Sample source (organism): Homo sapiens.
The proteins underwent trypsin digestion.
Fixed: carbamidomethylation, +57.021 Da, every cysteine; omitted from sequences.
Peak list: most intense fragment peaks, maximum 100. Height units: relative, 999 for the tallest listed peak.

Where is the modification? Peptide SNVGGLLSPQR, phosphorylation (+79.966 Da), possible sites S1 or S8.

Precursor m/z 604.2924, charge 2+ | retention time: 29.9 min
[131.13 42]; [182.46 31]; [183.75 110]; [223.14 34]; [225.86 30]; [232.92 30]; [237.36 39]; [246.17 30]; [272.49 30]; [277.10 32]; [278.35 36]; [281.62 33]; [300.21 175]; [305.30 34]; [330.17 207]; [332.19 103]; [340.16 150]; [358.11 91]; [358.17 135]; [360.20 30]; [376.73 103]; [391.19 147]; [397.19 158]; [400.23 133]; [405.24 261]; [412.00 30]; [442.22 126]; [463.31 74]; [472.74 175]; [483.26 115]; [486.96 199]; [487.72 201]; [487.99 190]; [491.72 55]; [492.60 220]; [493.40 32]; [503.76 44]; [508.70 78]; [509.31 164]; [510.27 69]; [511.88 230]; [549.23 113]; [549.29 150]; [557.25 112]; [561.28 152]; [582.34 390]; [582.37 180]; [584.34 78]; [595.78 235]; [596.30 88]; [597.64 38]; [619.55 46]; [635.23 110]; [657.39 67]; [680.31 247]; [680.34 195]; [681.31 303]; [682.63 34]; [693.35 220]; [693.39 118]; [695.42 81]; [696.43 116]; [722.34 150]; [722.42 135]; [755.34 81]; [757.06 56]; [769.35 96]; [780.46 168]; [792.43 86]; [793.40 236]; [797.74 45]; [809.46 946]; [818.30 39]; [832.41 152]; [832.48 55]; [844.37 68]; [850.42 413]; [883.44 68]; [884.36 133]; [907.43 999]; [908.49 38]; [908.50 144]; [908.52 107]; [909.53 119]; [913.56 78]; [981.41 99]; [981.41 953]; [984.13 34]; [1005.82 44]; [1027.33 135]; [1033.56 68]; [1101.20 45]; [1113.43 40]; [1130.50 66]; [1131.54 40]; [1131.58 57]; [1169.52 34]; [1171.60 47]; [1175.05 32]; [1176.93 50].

Localization to S8 is in line with y5 at 680.31, y7 at 850.42 and y8 at 907.43; localization to S1 is not. The answer is S8, corresponding to SNVGGLLS(ph)PQR.

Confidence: 0.99
Fragment assignments:
- 400.23: y3
- 680.31: y5
- 793.40: y6
- 850.42: y7
- 907.43: y8
- 503.76: y9²⁺
- 358.17: b4
- 582.34: y5-H3PO4
- 695.42: y6-H3PO4
- 832.41: y7-H2O
- 376.73: y7-H3PO4²⁺
- 809.46: y8-H3PO4
- 405.24: y8-H3PO4²⁺
- 908.52: y9-H3PO4
- 340.16: b4-H2O
- 397.19: b5-H2O
- 510.27: b6-H2O
- 595.78: precursor-NH3²⁺
- 909.53: y9-H3PO4+i